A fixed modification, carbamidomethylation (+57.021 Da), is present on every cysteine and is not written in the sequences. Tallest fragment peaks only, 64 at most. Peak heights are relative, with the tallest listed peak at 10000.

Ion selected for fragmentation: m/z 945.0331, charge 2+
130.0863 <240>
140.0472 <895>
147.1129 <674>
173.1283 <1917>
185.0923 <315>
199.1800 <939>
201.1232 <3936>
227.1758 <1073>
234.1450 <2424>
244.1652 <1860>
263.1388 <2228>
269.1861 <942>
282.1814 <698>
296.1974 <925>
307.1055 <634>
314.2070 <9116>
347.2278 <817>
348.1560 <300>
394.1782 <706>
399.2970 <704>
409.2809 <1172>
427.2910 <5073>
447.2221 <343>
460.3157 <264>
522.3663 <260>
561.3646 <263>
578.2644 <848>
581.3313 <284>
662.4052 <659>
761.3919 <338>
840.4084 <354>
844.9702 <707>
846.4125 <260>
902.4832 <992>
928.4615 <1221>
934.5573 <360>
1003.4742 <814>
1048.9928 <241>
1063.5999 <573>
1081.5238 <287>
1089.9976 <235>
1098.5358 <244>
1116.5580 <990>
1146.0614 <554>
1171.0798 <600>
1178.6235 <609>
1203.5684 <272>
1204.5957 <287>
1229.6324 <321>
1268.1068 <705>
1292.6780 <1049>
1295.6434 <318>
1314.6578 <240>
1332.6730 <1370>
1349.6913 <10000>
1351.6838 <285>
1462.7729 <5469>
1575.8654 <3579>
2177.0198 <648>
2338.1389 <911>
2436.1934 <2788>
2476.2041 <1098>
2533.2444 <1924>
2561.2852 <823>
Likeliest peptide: SIILIGNDESGKTTLISK [99%]
Modified residues: none
Monoisotopic mass: 1888.0517 Da
Precursor mass error: -0.0 ppm
Share of listed intensity explained: 66%
Bond coverage: 14 of 17
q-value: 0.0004
Taxon: Nematostella vectensis
Order not fixed by the main ion series: S1-I2, S10-K12
What each peak is:
m/z 130.09: y1-NH3
m/z 147.11: y1
m/z 173.13: a2
m/z 199.18: internal II-CO
m/z 201.12: b2
m/z 227.18: internal II
m/z 234.15: y2
m/z 296.20: b3-H2O
m/z 314.21: b3
m/z 347.23: y3
m/z 399.30: a4
m/z 409.28: b4-H2O
m/z 427.29: b4
m/z 460.32: y4
m/z 522.37: b5-H2O
m/z 561.36: y5
m/z 662.41: y6
m/z 844.97: y16++
m/z 934.56: y9
m/z 1063.60: y10
m/z 1178.62: y11
m/z 1292.68: y12
m/z 1332.67: y13-NH3
m/z 1349.69: y13
m/z 1462.77: y14
m/z 1575.87: y15

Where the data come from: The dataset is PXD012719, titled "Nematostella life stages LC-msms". The sample was taken from Nematostella vectensis. The digestion used trypsin. Data were collected on Q Exactive. The software merged each recognised isotope cluster into one peak at charge 1.